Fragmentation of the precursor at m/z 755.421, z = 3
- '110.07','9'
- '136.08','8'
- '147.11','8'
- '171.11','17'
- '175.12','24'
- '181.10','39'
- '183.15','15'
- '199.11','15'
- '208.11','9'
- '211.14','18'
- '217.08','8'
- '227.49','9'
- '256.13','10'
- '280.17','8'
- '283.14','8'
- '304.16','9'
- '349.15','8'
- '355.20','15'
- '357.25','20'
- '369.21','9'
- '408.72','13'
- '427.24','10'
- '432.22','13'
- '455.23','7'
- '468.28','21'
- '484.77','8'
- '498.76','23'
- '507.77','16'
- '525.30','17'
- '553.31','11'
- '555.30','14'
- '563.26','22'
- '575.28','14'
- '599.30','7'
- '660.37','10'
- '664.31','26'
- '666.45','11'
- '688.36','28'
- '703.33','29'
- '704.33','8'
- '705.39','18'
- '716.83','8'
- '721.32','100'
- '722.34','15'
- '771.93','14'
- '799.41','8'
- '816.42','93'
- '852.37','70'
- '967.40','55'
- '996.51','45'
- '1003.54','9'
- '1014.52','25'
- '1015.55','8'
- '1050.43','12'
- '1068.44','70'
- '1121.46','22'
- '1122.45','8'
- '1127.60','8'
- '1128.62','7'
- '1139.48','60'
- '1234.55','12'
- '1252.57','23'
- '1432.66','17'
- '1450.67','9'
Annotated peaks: 147.11 [y1], 357.25 [y3], 666.45 [y6], 771.93 [y14++], 455.23 [b4], 181.10 [a2], 280.17 [a3], 427.24 [a4], 110.07 [immonium H]
Ranking:
- [Gln->pyro-Glu]-QPVFVPAPGQVQETHPVLPLK [very likely]
Calculated monoisotopic mass: 2263.2365 Da | Matched intensity: 10% | Cleavages seen: 5 of 20 | Source protein: Involucrin (IVL, A0ABI0P6Q9) | Measured neutral mass: 2263.241 Da | Residues whose order the peaks leave open: Q1-F4, V5-A7, P8-H15, P16-L18, P19-L20

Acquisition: The sample was prepared from Bos taurus. Peptides were generated by digestion with trypsin. The instrument in this experiment was Q Exactive HF; ions were fragmented by HCD.